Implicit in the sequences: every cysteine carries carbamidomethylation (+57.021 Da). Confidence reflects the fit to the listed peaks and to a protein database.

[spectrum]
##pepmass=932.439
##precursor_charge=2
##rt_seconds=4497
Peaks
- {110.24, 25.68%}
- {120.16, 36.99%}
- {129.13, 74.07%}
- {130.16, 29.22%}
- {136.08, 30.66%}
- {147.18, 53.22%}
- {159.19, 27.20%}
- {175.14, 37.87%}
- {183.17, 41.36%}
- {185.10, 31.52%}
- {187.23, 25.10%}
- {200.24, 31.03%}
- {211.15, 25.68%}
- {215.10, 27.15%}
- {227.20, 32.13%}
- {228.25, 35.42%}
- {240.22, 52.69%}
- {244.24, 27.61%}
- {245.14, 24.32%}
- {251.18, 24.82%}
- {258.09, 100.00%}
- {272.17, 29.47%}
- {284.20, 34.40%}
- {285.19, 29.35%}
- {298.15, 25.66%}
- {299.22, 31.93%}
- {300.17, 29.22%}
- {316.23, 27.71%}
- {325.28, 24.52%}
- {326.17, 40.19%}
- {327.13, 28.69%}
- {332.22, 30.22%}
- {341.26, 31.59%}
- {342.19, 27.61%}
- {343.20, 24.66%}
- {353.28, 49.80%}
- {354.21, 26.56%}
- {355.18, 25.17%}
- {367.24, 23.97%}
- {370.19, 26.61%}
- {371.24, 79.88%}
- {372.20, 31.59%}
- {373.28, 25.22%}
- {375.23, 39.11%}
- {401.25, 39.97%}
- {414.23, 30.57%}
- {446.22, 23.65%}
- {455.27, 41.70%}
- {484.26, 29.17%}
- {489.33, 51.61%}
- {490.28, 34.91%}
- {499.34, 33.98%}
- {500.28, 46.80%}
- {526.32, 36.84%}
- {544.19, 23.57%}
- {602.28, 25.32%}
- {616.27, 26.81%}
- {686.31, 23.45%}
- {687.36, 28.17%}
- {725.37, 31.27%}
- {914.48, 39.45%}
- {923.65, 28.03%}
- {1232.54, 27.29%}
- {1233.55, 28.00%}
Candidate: (+26)-ALDEAQAAFLGMCQQGK
Est. probability: 40%
Other candidates: another sequence or form (confidence 60%)
Precursor neutral mass: 1862.863 Da
Interpreted peaks: [(120.16, "Imm-F"), (129.13, "y1-H2O"), (147.18, "y1"), (183.17, "a2"), (187.23, "y2-NH3"), (211.15, "b2"), (298.15, "a3"), (326.17, "b3"), (332.22, "y3"), (455.27, "b4"), (526.32, "b5"), (602.28, "y5-H2O"), (725.37, "b7"), (923.65, "precursor-H2O++")]

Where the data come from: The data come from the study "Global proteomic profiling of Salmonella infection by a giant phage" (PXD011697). The specimen is from Salmonella phage SPN3US. Sample details: material: cells; medium: M9CA medium with glucose. Enzymatic digestion was performed using trypsin. Measured on Orbitrap Fusion Lumos. Fragment masses are of low resolution, good to about 0.5 m/z.